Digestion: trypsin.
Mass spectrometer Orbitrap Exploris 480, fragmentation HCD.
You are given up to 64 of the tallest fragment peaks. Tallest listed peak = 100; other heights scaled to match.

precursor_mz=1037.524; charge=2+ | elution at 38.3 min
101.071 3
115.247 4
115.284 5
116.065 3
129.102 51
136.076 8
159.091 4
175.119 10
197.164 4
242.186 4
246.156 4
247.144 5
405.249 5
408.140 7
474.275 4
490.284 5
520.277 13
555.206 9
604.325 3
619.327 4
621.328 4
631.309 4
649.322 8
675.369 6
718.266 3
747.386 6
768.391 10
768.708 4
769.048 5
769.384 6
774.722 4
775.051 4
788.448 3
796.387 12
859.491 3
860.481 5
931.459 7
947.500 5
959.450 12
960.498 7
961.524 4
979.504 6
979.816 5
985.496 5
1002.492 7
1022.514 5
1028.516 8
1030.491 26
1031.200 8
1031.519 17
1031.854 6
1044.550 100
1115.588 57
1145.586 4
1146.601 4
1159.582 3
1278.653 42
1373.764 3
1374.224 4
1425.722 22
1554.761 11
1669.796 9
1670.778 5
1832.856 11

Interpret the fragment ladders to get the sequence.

Precursor: m/z 1037.524; charge: 2+; neutral mass: 2073.033 Da.

y series, reading in from the C-terminus, initial value water plus a proton (19.018):
y1 175.119: +156.101 = R
y2 246.156: +71.037 = A
y4 490.284: +244.128 = possibly F + P, or L/I + M
y5 619.327: +129.043 = E
y6 747.386: +128.059 = Q
y8 947.500: +200.114 = possibly L/I + S, or T + V
y9 1044.550: +97.050 = P
y10 1115.588: +71.038 = A
y11 1278.653: +163.065 = Y
y12 1425.722: +147.069 = F
y13 1554.761: +129.039 = E
y14 1669.796: +115.035 = D
y15 1832.856: +163.060 = Y
Subtracting the last y ion from MH+: 241.18 = possibly K + L/I

The b ladder begins at 1.007 (a proton) and is read from the N-terminus:
b2 242.186: +241.179 = possibly K + L/I
b3 405.249: +163.063 = Y
b4 520.277: +115.028 = D
b5 649.322: +129.045 = E
b6 796.387: +147.065 = F
b7 959.450: +163.063 = Y
b8 1030.491: +71.041 = A

Combined: <241.179>YDEFYAP<200.114>QE<244.128>AR. These steps give only the mass of each gap.

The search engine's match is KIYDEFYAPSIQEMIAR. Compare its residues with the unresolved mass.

241.179 = KI (calculated 241.179)
200.114 = SI (calculated 200.116)
244.128 = MI (calculated 244.125)
Total: 2073.024 Da calculated, 2073.033 Da from the precursor.

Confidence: near certain, 99%
Marked peaks:
175.119 y1
246.156 y2
490.284 y4
619.327 y5
747.386 y6
947.500 y8
1044.550 y9
1115.588 y10
1278.653 y11
1425.722 y12
1554.761 y13
1669.796 y14
1832.856 y15
242.186 b2
405.249 b3
520.277 b4
649.322 b5
796.387 b6
959.450 b7
1030.491 b8
631.309 b5-H2O
621.328 a5
768.391 a6
931.459 a7
1002.492 a8
1028.516 prec-H2O++
408.140 int(YDE)
555.206 int(YDEF)
101.071 Q immonium
136.076 Y immonium